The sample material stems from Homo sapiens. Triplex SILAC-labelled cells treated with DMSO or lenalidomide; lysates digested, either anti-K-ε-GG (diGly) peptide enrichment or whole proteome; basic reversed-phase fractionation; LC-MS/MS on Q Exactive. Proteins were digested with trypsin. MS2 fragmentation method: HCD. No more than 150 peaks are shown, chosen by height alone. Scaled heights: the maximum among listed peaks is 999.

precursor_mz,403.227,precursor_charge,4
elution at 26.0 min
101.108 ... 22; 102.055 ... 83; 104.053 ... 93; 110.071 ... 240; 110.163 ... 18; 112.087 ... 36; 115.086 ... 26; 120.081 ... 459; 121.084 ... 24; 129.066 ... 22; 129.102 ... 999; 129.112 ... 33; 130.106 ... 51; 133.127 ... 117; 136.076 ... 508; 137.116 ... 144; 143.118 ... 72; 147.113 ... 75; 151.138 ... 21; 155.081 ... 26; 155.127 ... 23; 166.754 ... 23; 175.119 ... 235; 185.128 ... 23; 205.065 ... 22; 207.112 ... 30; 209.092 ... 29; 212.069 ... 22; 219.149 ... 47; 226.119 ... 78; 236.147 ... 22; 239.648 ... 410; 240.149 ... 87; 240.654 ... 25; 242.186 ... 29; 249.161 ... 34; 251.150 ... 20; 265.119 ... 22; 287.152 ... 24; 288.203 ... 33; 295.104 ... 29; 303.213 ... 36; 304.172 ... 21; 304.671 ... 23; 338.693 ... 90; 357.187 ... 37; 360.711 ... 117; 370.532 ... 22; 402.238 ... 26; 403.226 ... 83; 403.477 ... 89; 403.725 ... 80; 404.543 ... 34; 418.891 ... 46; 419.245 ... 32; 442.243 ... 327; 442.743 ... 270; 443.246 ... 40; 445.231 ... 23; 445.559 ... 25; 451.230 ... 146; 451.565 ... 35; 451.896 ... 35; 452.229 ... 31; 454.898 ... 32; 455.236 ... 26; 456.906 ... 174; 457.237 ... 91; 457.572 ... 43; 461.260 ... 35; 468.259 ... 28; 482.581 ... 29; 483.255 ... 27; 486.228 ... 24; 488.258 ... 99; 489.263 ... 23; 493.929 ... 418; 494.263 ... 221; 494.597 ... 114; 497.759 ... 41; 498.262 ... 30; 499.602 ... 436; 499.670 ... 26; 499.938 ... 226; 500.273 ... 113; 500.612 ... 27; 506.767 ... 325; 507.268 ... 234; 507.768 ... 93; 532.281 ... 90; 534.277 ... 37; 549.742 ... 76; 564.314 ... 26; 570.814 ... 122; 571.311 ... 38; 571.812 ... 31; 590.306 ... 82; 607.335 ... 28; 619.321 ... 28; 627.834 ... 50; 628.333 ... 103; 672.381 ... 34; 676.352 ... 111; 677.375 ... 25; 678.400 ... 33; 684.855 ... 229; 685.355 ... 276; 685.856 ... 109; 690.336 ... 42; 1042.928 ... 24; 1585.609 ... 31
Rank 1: LKNNKEYLEFRR
Estimated confidence: secure
Mods: none
Calculated mass: 1608.8736 Da
Matched intensity: 56%
Backbone bonds with an ion: 10 of 11
Organism: Homo sapiens
Observed mass: 1608.879 Da
Order not fixed by the main ion series: F10-R11
Peaks accounted for: immonium Y 136.076, immonium F 120.081, y11+++ 499.602, y3++ 239.648, y6++ 442.243, y7++ 506.767, y10++ isotope 685.355, y6++ isotope 442.743, y1 175.119, y7++ isotope 507.268, y10++ 684.855, y11+++ isotope 499.938, y10+++ 456.906, y8++ 570.814, y5++ 360.711, y11+++ 2nd isotope 500.273, y10++ 2nd isotope 685.856, y7++ 2nd isotope 507.768, y10+++ isotope 457.237, prec++++ isotope 403.477, y3++ isotope 240.149, prec++++ 403.226, immonium E 102.055, y4-NH3 590.306, prec++++ 2nd isotope 403.725, y9++ 627.834, y9+++ 418.891, y10+++ 2nd isotope 457.572, y7-H2O++ 497.759, y6++ 2nd isotope 443.246, y8++ isotope 571.311, int. KNN 357.187, immonium R-NH3 112.087, y3-NH3 461.260, immonium R 129.112, y8++ 2nd isotope 571.812, y7-H2O++ isotope 498.262, b2 242.186, y4 607.335, y9-NH3++ 619.321, y11+++ 3rd isotope 500.612, immonium F isotope 121.084, int. NNKE 486.228, immonium K 101.108, y4++ 304.172